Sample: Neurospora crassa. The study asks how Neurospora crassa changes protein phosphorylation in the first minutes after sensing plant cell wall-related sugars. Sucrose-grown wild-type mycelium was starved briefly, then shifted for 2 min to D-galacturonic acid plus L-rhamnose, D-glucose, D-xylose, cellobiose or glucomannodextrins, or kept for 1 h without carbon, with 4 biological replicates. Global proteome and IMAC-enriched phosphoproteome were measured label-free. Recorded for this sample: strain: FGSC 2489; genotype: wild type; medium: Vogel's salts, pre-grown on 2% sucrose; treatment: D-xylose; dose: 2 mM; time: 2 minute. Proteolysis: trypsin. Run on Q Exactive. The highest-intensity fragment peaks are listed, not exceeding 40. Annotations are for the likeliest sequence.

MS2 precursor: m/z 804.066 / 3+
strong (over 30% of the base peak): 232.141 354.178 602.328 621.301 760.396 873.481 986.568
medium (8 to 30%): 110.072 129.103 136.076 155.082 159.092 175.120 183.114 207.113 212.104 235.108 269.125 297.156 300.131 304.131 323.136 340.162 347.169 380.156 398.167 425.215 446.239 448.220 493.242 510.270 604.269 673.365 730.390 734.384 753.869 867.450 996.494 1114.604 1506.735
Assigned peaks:
y6	730.390
y7	867.450
y8	996.494
y13	1506.735
y13(2+)	753.869
b4	300.131
y1-18	129.103
H immonium	110.072
Y immonium	136.076
Putative peptide: GANGVAYASLPDNAIEHFVEHAK
Chance of being right: 60%
Could also be: none in contention
Neutral mass: 2409.176 Da